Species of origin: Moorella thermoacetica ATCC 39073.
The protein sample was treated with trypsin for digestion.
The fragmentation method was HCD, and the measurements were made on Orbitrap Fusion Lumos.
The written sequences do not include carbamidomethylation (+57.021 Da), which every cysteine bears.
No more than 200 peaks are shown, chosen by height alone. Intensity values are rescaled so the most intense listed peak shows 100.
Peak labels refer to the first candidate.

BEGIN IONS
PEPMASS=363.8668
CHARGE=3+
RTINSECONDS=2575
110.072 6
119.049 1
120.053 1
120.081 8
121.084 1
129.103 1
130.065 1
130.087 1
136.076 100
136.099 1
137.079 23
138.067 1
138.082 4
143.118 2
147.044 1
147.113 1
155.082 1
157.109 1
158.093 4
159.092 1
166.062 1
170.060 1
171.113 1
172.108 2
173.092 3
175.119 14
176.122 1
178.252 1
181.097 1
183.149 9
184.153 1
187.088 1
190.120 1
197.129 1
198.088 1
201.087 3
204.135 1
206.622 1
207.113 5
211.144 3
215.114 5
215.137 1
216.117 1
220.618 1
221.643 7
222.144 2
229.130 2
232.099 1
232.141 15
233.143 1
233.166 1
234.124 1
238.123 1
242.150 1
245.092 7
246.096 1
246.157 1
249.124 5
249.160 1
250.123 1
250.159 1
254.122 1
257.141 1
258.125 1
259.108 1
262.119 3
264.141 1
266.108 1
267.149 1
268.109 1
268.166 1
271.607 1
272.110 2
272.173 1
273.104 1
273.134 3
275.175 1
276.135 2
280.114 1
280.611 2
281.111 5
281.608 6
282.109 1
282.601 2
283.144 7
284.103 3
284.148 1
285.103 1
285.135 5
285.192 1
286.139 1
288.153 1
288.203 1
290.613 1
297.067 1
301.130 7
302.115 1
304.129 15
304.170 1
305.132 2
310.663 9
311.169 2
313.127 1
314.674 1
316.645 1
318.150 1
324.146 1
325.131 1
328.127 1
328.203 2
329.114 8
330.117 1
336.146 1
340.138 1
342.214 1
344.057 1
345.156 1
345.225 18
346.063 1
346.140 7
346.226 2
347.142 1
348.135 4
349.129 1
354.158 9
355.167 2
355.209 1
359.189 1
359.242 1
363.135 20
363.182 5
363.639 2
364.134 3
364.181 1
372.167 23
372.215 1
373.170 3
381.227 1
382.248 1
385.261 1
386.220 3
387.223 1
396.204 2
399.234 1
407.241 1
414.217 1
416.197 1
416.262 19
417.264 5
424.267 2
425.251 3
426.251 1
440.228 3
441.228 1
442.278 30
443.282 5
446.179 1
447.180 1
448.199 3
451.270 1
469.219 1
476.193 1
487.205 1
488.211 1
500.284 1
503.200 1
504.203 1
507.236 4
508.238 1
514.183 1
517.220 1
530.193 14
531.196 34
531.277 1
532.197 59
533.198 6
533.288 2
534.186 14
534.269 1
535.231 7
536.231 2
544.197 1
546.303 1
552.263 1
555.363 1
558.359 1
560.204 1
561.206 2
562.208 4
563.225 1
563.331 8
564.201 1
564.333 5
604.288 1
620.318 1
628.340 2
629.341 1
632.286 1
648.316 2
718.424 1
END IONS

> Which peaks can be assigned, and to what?
110.072 imm H, 120.081 imm F, 121.084 imm F isotope, 136.076 imm Y, 137.079 imm Y isotope, 138.082 imm Y 2nd isotope, 143.118 int. IG-CO, 157.109 y1-H2O, 158.093 y1-NH3, 171.113 int. IG, 175.119 y1, 176.122 y1 isotope, 183.149 int. IP-CO, 184.153 int. IP-CO isotope, 207.113 a2, 211.144 int. IP, 215.114 y2-NH3, 216.117 y2-NH3 isotope, 221.643 y4++, 222.144 y4++ isotope, 232.141 y2, 233.143 y2 isotope, 257.141 int. FH-CO, 268.166 int. PIG, 273.134 int. HY-CO, 285.135 int. FH, 286.139 int. FH isotope, 301.130 int. HY, 345.225 y3, 346.226 y3 isotope, 354.158 b3-H2O, 372.167 b3, 373.170 b3 isotope, 414.217 int. HYI, 424.267 y4-H2O, 425.251 y4-NH3, 426.251 y4-NH3 isotope, 442.278 y4, 443.282 y4 isotope, 448.199 int. FHY, 507.236 a4, 508.238 a4 isotope, 517.220 b4-H2O, 535.231 b4, 536.231 b4 isotope, 555.363 y5, 620.318 a5, 648.316 b5, 718.424 y6

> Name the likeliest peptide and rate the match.
SFHYIPIGR
Chance of being right: 0.99

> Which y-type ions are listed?
y1, y2, y3, y4, y5 and y6.

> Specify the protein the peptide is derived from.
Radical SAM (Moth_0231, Q2RLX3), residues 300 to 308 (shared; other genes: 2).

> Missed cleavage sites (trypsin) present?
No site was missed.

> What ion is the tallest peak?
The peak at m/z 136.076 is the ion imm Y, which here means the immonium ion of tyrosine.